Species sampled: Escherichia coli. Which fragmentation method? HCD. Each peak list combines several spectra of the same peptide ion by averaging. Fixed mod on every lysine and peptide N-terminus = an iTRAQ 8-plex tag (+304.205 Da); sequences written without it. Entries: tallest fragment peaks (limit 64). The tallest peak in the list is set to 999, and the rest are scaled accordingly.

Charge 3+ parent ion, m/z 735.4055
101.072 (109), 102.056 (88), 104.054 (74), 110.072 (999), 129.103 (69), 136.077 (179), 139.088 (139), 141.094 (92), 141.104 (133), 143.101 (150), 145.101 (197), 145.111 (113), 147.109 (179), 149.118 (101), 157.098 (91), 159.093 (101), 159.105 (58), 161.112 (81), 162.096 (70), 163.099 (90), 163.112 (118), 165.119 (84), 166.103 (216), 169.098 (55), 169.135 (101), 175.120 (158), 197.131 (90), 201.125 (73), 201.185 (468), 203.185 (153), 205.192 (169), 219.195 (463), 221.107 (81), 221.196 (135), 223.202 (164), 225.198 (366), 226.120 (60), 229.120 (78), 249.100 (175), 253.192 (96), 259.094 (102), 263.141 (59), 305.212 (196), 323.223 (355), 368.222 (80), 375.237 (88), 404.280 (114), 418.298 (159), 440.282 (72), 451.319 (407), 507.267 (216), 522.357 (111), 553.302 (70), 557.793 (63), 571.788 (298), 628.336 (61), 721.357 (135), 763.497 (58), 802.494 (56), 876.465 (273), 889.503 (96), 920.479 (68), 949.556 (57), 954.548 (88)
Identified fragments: y1 +K 451.32; y2 +A 522.36; y4 +LQ 763.50; y6 +AD 949.56; b1 +I 418.30; b5 876.47; b6(2+) +H 507.27; b7(2+) +E 571.79; b8(2+) +I 628.34; b10(2+) +AD 721.36; immonium Q 101.07; immonium E 102.06; immonium H 110.07; tag ion 305.21
Likeliest peptide: IDDIDHEIADLQAK (favoured, 75%); alternatively IDN[+0.9840]IDHEIADLQAK (outside chance, 15%)